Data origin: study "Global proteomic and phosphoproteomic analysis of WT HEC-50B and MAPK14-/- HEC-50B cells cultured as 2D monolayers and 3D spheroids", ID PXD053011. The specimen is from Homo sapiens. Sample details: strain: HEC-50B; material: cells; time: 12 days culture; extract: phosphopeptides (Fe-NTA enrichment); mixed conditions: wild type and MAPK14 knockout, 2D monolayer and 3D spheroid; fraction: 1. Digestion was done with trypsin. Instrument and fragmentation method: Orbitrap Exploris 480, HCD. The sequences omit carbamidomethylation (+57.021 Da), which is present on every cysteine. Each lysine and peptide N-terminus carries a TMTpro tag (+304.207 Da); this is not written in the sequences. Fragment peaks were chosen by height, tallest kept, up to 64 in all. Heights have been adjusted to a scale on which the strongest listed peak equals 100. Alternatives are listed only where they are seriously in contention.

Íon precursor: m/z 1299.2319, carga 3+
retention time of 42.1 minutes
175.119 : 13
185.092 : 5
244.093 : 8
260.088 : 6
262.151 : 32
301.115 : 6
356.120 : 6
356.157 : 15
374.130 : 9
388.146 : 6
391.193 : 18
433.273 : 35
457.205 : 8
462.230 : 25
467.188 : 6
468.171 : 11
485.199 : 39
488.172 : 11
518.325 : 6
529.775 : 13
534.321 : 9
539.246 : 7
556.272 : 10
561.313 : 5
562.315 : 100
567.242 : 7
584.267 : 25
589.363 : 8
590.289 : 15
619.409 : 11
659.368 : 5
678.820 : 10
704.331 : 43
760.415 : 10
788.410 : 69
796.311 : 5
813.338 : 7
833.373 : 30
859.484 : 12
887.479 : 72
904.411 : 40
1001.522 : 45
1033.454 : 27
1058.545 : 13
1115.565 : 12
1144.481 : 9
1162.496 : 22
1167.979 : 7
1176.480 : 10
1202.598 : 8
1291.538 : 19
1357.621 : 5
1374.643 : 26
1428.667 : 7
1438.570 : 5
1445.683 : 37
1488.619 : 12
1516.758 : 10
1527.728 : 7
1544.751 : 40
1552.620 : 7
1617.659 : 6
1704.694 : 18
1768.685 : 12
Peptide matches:
1. QEPEVNGGSGDAVPSGNEVSENM[Oxidation]EEEAENQAESR (secure)
PTMs: oxidation on M23; Formula: C148[13C]7H244N44[15N]2O69S; Theoretical neutral mass: 3894.6894 Da; Mass error: -4.0 ppm; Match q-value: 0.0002; Protein: Nuclear autoantigenic sperm protein (NASP, P49321); Protein's organism: Homo sapiens; Measured neutral mass: 3894.674 Da; Residues whose order the peaks leave open: G10-D11, P14-V19, S20-E21
Peak assignments:
| m/z | ion |
|---|---|
| 175.119 | y(1) |
| 185.092 | internal PS |
| 244.093 | internal NE |
| 260.088 | internal SGD |
| 262.151 | y(2) |
| 301.115 | internal GNE |
| 356.157 | internal PSGN |
| 388.146 | internal SGNE |
| 391.193 | y(3) |
| 433.273 | b(1) |
| 462.230 | y(4) |
| 485.199 | internal PSGNE |
| 534.321 | a(2) |
| 562.315 | b(2) |
| 584.267 | internal PSGNEV |
| 590.289 | y(5) |
| 659.368 | b(3) |
| 704.331 | y(6) |
| 760.415 | a(4) |
| 788.410 | b(4) |
| 833.373 | y(7) |
| 859.484 | a(5) |
| 887.479 | b(5) |
| 904.411 | y(8) |
| 1001.522 | b(6) |
| 1033.454 | y(9) |
| 1058.545 | b(7) |
| 1115.565 | b(8) |
| 1144.481 | y(10)-H2O |
| 1162.496 | y(10) |
| 1176.480 | y(21)++ |
| 1202.598 | b(9) |
| 1291.538 | y(11) |
| 1357.621 | b(11)-NH3 |
| 1374.643 | b(11) |
| 1428.667 | b(12)-NH3 |
| 1438.570 | y(12) |
| 1445.683 | b(12) |
| 1488.619 | y(13)-CH4SO |
| 1516.758 | a(13) |
| 1527.728 | b(13)-NH3 |
| 1544.751 | b(13) |
| 1552.620 | y(13) |
| 1617.659 | y(14)-CH4SO |
| 1704.694 | y(15)-CH4SO |
| 1768.685 | y(15) |